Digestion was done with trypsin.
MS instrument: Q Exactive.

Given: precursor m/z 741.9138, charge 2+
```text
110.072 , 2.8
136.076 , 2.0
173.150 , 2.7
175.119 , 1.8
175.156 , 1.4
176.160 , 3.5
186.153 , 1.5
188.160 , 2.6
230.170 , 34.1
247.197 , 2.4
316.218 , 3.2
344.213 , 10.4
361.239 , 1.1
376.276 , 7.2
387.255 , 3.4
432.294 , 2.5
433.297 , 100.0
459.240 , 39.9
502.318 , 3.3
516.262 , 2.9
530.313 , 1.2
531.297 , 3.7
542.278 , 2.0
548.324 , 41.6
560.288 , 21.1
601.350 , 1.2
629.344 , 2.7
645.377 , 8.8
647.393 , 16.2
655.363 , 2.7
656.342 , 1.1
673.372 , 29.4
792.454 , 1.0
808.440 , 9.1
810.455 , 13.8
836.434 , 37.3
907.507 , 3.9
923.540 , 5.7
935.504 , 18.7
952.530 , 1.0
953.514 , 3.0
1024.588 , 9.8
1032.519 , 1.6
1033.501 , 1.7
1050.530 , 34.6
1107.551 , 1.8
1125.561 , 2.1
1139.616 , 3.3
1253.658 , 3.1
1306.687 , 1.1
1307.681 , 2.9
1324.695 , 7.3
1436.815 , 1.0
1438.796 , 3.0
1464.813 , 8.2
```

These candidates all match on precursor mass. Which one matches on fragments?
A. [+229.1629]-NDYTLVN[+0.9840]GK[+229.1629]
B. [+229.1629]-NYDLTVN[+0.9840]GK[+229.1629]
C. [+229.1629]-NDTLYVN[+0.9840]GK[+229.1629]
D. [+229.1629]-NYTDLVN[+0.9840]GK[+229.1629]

Selected: C, [+229.1629]-NDTLYVN[+0.9840]GK[+229.1629]. b and y ions matched: 12 for A, 10 for B, 16 for C and 10 for D.

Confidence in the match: 99%
Marked peaks: 376.276 = y1+; 433.297 = y2+; 548.324 = y3+; 647.393 = y4+; 810.455 = y5+; 923.540 = y6+; 1024.588 = y7+; 1139.616 = y8+; 344.213 = b1+; 459.240 = b2+; 560.288 = b3+; 673.372 = b4+; 836.434 = b5+; 935.504 = b6+; 1050.530 = b7+; 1107.551 = b8+; 530.313 = y3-H2O+; 531.297 = y3-NH3+; 542.278 = b3-H2O+; 655.363 = b4-H2O+; 656.342 = b4-NH3+; 1032.519 = b7-H2O+; 1033.501 = b7-NH3+; 316.218 = a1+; 645.377 = a4+; 808.440 = a5+; 907.507 = a6+; 136.076 = imm(Y); 230.170 = tag ion